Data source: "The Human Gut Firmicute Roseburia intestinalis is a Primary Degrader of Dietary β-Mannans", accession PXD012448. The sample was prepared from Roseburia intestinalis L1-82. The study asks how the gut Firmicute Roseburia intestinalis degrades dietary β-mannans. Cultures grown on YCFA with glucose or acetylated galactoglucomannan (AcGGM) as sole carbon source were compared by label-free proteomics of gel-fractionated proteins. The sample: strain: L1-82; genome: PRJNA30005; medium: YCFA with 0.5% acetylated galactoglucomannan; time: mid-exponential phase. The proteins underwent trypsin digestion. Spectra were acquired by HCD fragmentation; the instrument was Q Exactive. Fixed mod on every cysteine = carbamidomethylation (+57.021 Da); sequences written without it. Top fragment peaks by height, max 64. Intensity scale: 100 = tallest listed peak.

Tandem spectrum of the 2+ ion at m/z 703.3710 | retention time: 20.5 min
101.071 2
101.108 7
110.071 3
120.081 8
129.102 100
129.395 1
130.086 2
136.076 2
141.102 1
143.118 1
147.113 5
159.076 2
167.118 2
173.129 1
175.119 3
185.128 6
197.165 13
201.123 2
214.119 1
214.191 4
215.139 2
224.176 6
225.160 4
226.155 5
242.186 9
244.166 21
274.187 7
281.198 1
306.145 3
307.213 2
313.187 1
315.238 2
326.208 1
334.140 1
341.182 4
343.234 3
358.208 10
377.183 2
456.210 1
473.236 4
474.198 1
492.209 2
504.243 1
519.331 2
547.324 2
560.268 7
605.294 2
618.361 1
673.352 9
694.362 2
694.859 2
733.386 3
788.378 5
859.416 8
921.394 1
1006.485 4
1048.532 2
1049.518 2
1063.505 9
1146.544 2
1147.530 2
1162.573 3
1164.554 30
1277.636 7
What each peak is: 147.113 -> y1 +K | 244.166 -> y2 +P | 358.208 -> y3 +N | 473.236 -> y4 +D | 560.268 -> y5 +S | 673.352 -> y6 +L | 788.378 -> y7 +D | 859.416 -> y8 +A | 1006.485 -> y9 +F | 1063.505 -> y10 +G | 1164.554 -> y11 +T | 1277.636 -> y12 +I | 242.186 -> b2 +KI | 343.234 -> b3 +T | 547.324 -> b5 +GF | 618.361 -> b6 +A | 733.386 -> b7 +D | 1048.532 -> b10 +LSD | 1162.573 -> b11 +N | 129.102 -> y1-H2O | 130.086 -> y1-NH3 | 226.155 -> y2-H2O | 341.182 -> y3-NH3 | 456.210 -> y4-NH3 | 1146.544 -> y11-H2O | 1147.530 -> y11-NH3 | 224.176 -> b2-H2O | 225.160 -> b2-NH3 | 326.208 -> b3-NH3 | 101.108 -> a1 | 214.191 -> a2 | 315.238 -> a3 | 519.331 -> a5 | 694.362 -> parent-H2O²⁺ | 694.859 -> parent-NH3²⁺ | 159.076 -> internal-TG | 173.129 -> internal-LS-CO | 201.123 -> internal-LS | 215.139 -> internal-IT | 306.145 -> internal-TGF | 334.140 -> internal-FAD | 377.183 -> internal-TGFA | 120.081 -> imm. F
Peptide: KITGFADLSDNPK
How sure: very high, 99%
Other possibilities: none in contention
Mods: none
Formula: C62H100N16O21
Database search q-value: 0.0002
Precursor neutral mass: 1404.727 Da